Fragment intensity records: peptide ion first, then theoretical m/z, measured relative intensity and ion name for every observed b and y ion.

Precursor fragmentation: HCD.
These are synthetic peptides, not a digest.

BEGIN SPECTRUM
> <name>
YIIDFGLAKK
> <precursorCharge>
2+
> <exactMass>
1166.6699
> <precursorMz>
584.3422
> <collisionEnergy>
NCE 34
#m/z, I(rel), Ion
147.1128, 0.08, y1
275.2078, 0.12, y2
277.1547, 0.34, b2
346.2449, 0.11, y3
390.2387, 0.02, b3
446.2686, 0.05, y8 2+
459.3289, 0.03, y4
502.8106, 0.03, y9 2+
505.2657, 0.04, b4
516.3504, 0.12, y5
663.4188, 0.36, y6
778.4457, 0.48, y7
891.5298, 1.00, y8
1004.6139, 0.10, y9
END SPECTRUM

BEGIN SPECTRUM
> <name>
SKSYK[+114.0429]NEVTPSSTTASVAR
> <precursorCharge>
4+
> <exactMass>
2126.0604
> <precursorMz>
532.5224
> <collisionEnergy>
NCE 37
#m/z, I(rel), Ion
175.1190, 0.24, y1
216.1343, 0.22, b2
246.1561, 0.25, y2
303.1663, 0.06, b3
345.2245, 0.25, y3
354.6874, 0.03, b5 2+
432.2565, 1.00, y4
466.2296, 0.07, b4
476.2302, 0.07, b7 2+
488.7565, 0.05, y10 2+
503.2936, 0.85, y5
525.7643, 0.04, b8 2+
539.2804, 0.02, y11 2+
576.2882, 0.09, b9 2+
604.3413, 0.51, y6
624.8146, 0.02, b10 2+
668.3306, 0.04, b11 2+
705.3890, 0.09, y7
708.3675, 0.11, b5
762.3704, 0.02, b13 2+
792.4210, 0.10, y8
822.4105, 0.06, b6
879.4531, 0.08, y9
951.4531, 0.10, b7
976.5058, 0.03, y10
1050.5215, 0.10, b8
1077.5535, 0.03, y11
1151.5691, 0.17, b9
END SPECTRUM

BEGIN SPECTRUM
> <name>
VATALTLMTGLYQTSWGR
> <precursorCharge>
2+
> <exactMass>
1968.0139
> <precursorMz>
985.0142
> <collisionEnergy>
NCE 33
#m/z, I(rel), Ion
171.1128, 0.14, b2
175.1190, 0.14, y1
232.1404, 0.21, y2
272.1605, 0.19, b3
343.1976, 0.14, b4
418.2197, 0.12, y3
456.2816, 0.06, b5
505.2518, 0.17, y4
557.3293, 0.09, b6
606.2994, 0.28, y5
670.4134, 0.04, b7
734.3580, 0.24, y6
897.4213, 0.44, y7
1010.5054, 0.25, y8
1067.5269, 0.97, y9
1168.5746, 1.00, y10
1299.6150, 1.00, y11
1412.6991, 0.43, y12
1513.7468, 0.42, y13
1626.8308, 0.12, y14
END SPECTRUM

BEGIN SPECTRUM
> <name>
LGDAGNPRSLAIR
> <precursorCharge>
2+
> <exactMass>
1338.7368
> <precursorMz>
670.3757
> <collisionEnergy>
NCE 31
#m/z, I(rel), Ion
171.1128, 0.02, b2
175.1190, 0.22, y1
286.1397, 0.05, b3
357.1768, 0.02, b4
359.2401, 0.01, y3
406.7587, 0.06, y7 2+
492.2909, 0.02, y9 2+
526.7778, 0.02, b11 2+
527.8094, 1.00, y10 2+
559.3562, 0.03, y5
585.3229, 0.04, y11 2+
613.8336, 0.01, y12 2+
781.3951, 0.01, b8
1052.5483, 0.04, b11
1165.6324, 0.07, b12
END SPECTRUM

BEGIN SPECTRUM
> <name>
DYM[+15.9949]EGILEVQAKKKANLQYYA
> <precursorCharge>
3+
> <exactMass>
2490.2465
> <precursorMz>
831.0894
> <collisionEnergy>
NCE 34
#m/z, I(rel), Ion
253.1183, 0.98, y2
279.0975, 0.77, b2
416.1816, 0.17, y3
426.1329, 1.00, b3
544.2402, 0.07, y4
555.1755, 0.08, b4
612.1970, 0.21, b5
649.3668, 0.03, y11 2+
657.3243, 0.03, y5
713.3961, 0.05, y12 2+
725.2811, 0.08, b6
762.9303, 0.10, y13 2+
827.4516, 0.10, y14 2+
883.9936, 0.23, y15 2+
940.5356, 0.11, y16 2+
969.0464, 0.27, y17 2+
970.4993, 0.08, y8
1033.5676, 0.20, y18 2+
1038.5433, 0.03, b18 2+
1098.5942, 0.11, y9
1107.0853, 0.10, y19 2+
1226.6892, 0.08, y10
1297.7263, 0.07, y11
END SPECTRUM

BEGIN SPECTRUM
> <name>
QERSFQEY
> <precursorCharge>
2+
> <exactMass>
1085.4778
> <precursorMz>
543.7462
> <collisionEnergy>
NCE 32
#m/z, I(rel), Ion
182.0812, 1.00, y1
258.1085, 0.03, b2
414.2096, 0.03, b3
453.2092, 0.14, b7 2+
501.2416, 0.06, b4
648.3100, 0.27, b5
776.3686, 0.37, b6
829.3839, 0.04, y6
905.4112, 0.22, b7
END SPECTRUM

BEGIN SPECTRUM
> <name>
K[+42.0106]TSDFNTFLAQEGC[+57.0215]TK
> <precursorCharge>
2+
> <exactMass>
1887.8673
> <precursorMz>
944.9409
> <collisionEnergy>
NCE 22
#m/z, I(rel), Ion
248.1605, 0.08, y2
272.1605, 0.51, b2
359.1925, 0.09, b3
465.2126, 0.36, y4
474.2195, 0.35, b4
594.2552, 0.44, y5
621.2878, 0.11, b5
722.3138, 0.53, y6
735.3308, 0.25, b6
793.3509, 1.00, y7
809.3643, 0.13, y14 2+
836.3785, 0.20, b7
906.4349, 0.78, y8
983.4469, 0.22, b8
1053.5034, 0.55, y9
1096.5310, 0.31, b9
1154.5510, 0.50, y10
1167.5681, 0.14, b10
1268.5940, 0.58, y11
1295.6266, 0.11, b11
1415.6624, 0.31, y12
1424.6692, 0.09, b12
1530.6893, 0.10, y13
1617.7213, 0.44, y14
END SPECTRUM

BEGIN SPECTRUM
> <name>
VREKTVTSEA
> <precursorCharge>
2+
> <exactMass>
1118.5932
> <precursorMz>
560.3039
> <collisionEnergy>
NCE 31
#m/z, I(rel), Ion
219.0975, 0.16, y2
256.1768, 0.06, b2
306.1296, 0.26, y3
357.2189, 0.06, b6 2+
385.2194, 0.04, b3
407.1772, 0.19, y4
407.7427, 0.17, b7 2+
451.2587, 0.35, b8 2+
513.3143, 0.15, b4
515.7800, 1.00, b9 2+
614.3621, 0.11, b5
713.4304, 0.55, b6
814.4781, 0.39, b7
864.4309, 0.04, y8
901.5101, 0.18, b8
1030.5527, 0.04, b9
END SPECTRUM

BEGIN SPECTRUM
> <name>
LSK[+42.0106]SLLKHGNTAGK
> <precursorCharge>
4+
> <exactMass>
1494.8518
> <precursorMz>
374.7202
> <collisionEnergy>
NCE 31
#m/z, I(rel), Ion
147.1128, 0.23, y1
201.1234, 0.37, b2
204.1343, 0.52, y2
275.1714, 0.25, y3
342.6748, 0.44, y7 2+
371.2289, 0.12, b3
376.2191, 0.14, y4
406.7223, 0.19, y8 2+
432.5858, 0.17, y12 3+
458.2609, 0.10, b4
461.5965, 0.18, y13 3+
463.2643, 0.24, y9 2+
490.2620, 0.11, y5
519.8063, 0.17, y10 2+
547.2834, 0.60, y6
560.8273, 0.01, b10 2+
563.3224, 1.00, y11 2+
571.3450, 0.04, b5
648.3751, 0.10, y12 2+
684.3423, 0.88, y7
812.4373, 0.25, y8
925.5214, 0.13, y9
END SPECTRUM

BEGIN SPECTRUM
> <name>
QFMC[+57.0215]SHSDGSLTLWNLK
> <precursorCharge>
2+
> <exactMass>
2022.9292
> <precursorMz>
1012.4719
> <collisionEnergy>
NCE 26
#m/z, I(rel), Ion
147.1128, 0.14, y1
260.1969, 0.30, y2
276.1343, 0.29, b2
374.2398, 0.76, y3
407.1747, 0.17, b3
560.3191, 0.93, y4
673.4032, 0.37, y5
685.8568, 0.10, y12 2+
729.3728, 0.11, y13 2+
774.4509, 0.37, y6
791.2963, 0.31, b6
809.3881, 0.49, y14 2+
874.9084, 1.00, y15 2+
882.8771, 0.39, b15 2+
939.4191, 0.59, b16 2+
948.4426, 0.38, y16 2+
993.3553, 0.30, b8
1031.5884, 0.67, y9
1146.6154, 0.45, y10
1351.5405, 0.09, b12
1370.7063, 0.44, y12
1457.7383, 0.13, y13
1464.6246, 0.36, b13
END SPECTRUM

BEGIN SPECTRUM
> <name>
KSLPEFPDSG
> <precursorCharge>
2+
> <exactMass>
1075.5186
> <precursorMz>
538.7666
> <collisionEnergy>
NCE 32
#m/z, I(rel), Ion
163.0713, 0.58, y2
216.1343, 0.07, b2
329.2183, 0.42, b3
375.1510, 1.00, y4
522.2195, 0.55, y5
555.3137, 0.48, b5
702.3821, 0.88, b6
748.3148, 0.27, y7
914.4618, 0.67, b8
END SPECTRUM